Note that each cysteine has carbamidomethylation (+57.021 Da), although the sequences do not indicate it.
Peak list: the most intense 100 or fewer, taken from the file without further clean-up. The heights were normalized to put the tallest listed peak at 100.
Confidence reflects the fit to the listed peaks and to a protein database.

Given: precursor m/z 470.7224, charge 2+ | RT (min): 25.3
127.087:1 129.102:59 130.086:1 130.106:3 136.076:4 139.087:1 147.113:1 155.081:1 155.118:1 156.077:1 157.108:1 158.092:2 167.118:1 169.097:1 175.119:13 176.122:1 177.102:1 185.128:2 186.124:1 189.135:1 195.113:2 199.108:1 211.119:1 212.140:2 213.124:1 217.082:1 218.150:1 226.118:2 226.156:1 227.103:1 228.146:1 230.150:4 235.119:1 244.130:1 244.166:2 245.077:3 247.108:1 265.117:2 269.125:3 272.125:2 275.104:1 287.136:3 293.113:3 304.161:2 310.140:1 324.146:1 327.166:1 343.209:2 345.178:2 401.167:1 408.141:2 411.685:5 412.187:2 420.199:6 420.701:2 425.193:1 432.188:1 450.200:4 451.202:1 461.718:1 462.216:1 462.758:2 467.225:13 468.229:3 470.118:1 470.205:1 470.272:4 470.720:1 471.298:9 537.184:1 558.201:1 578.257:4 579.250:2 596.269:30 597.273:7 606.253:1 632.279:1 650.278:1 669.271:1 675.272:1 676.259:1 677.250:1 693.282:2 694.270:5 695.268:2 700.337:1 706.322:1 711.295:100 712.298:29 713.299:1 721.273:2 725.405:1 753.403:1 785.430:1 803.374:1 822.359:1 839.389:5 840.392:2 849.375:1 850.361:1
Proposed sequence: TKDEYER
Match confidence: very high
Also possible: none in contention
PTMs: none; Molecular formula: C39H61N11O16; Mass error: +0.5 ppm; Share of listed intensity explained: 68%; Precursor neutral mass: 939.430 Da; Order taken from the database: none
Assignments: y1+ (175.119), y2+ (304.161), y3+ (467.225), y4+ (596.269), y5+ (711.295), y6+ (839.389), y6++ (420.199), b2+ (230.150), b3+ (345.178), y1-H2O+ (157.108), y1-NH3+ (158.092), y2-NH3+ (287.136), y3-NH3+ (450.200), y4-H2O+ (578.257), y5-H2O+ (693.282), y5-NH3+ (694.270), y6-NH3+ (822.359), y6-NH3++ (411.685), b2-H2O+ (212.140), b2-NH3+ (213.124), b3-H2O+ (327.166), b5-H2O++ (310.140), p-H2O++ (461.718), p++ (470.720), internal-DE-CO (217.082), internal-KD (244.130), internal-DE (245.077), internal-EY-CO (265.117), internal-EY-H2O (275.104), internal-EY (293.113), internal-DEY (408.141), internal-DEYE (537.184), imm. Y (136.076), y1+ 13C (176.122), y6-NH3++ 13C (412.187), y6++ 13C (420.701), y3-NH3+ 13C (451.202), y3+ 13C (468.229), y4+ 13C (597.273), y5-NH3+ 13C (695.268), y5+ 13C (712.298), y5+ 13C2 (713.299), y6+ 13C (840.392)

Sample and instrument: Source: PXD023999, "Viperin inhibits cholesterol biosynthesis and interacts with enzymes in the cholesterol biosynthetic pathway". In terms of species, the sample is from Homo sapiens. Sample details: strain: HEK293T; material: cells; genotype: 3x-FLAG-viperin overexpression; treatment: anti-FLAG pull-down; extract: anti-FLAG immunoprecipitation. Digestion enzyme: trypsin. Acquired on Orbitrap Fusion with HCD.